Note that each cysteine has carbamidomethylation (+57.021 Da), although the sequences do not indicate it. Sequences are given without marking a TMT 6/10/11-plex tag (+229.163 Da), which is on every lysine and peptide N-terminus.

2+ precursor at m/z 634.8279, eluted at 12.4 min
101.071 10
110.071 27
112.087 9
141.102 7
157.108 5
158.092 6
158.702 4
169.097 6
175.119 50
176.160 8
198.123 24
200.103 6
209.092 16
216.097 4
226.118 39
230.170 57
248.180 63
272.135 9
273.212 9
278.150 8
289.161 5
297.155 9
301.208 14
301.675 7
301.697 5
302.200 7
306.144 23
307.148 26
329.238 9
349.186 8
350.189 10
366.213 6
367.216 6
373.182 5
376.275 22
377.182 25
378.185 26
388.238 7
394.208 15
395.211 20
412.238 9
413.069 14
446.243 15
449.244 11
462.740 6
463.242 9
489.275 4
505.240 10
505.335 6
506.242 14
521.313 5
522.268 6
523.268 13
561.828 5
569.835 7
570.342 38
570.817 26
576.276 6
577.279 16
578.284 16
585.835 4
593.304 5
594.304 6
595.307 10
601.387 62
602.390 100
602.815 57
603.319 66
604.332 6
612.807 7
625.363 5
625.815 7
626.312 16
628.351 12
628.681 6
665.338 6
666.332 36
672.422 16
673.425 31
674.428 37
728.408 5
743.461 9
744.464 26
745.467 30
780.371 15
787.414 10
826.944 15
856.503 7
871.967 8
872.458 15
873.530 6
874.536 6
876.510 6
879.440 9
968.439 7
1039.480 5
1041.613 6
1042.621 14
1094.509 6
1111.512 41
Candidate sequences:
- ASYDNVTNR, probability 99%
Chemical formula: C50[13C]4H86N15[15N]O19; Share of listed intensity explained: 21%; Cleavages seen: 7 of 8; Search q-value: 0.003; Precursor neutral mass: 1267.641 Da; Peptide ends: one end was not made by the enzyme; Residues whose order the peaks leave open: Y3-D4
Matched peaks: 112.087 is immonium R-NH3, 157.108 is y1-H2O, 158.092 is y1-NH3, 175.119 is y1, 230.170 is cleaved tag, 272.135 is y2-NH3, 273.212 is a1, 289.161 is y2, 301.208 is b1, 373.182 is y3-NH3, 388.238 is b2, 489.275 is y4, 603.319 is y5, 625.815 is p-H2O 2+, 626.312 is p-NH3 2+, 666.332 is b4, 780.371 is b5, 879.440 is b6, 968.439 is y8

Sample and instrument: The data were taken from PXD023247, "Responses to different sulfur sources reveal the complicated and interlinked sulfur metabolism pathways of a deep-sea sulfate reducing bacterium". The analysed material came from Oceanidesulfovibrio marinus. The sample: run type: fraction series; strain: CS1; material: cells. The protease used was trypsin. These are HCD spectra acquired on Q Exactive Plus.